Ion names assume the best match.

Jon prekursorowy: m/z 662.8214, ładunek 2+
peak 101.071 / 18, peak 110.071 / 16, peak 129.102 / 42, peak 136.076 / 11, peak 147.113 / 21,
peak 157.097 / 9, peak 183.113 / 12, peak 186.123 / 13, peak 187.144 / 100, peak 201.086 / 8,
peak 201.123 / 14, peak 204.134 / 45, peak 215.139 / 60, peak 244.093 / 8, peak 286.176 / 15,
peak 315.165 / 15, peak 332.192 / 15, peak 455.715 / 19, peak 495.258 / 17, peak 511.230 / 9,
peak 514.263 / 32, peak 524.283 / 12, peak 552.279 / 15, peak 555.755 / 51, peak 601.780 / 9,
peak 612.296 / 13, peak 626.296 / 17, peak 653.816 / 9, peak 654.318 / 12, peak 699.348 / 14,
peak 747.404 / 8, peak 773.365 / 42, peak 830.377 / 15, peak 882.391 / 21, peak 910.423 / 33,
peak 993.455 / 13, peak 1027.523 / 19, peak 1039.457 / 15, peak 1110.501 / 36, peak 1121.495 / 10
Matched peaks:
* 147.113 = y1
* 204.134 = y2
* 332.192 = y3
* 495.258 = y4
* 626.296 = y5
* 773.365 = y6
* 910.423 = y7
* 455.715 = y7(2+)
* 1039.457 = y8
* 1110.501 = y9
* 555.755 = y9(2+)
* 612.296 = y10(2+)
* 215.139 = b2
* 286.176 = b3
* 552.279 = b5
* 699.348 = b6
* 830.377 = b7
* 993.455 = b8
* 129.102 = y1-18
* 186.123 = y2-18
* 315.165 = y3-17
* 511.230 = y8-18(2+)
* 187.144 = a2
* 524.283 = a5
* 653.816 = prec-18(2+)
* 201.086 = internal AE
* 101.071 = Q immonium
* 110.071 = H immonium
* 136.076 = Y immonium
* 654.318 = prec-18(2+) 13C
Potential peptides:
1. TLAEHFMYQGK (99%)
Elemental formula: C60H89N15O17S
Monoisotopic mass: 1323.6282 Da
Explained intensity: 84%
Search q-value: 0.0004
Protein match: ATP synthase subunit alpha (atpA, P27179)
Organism: Synechocystis sp.
Residues whose order the peaks leave open: none

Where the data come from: In terms of species, the sample is from Synechocystis sp. PCC 6803 substr. GT-S. Recorded for this sample: treatment: BS3 chemical cross-linking. Peptides were generated by digestion with trypsin. Analysis was carried out on Q Exactive HF.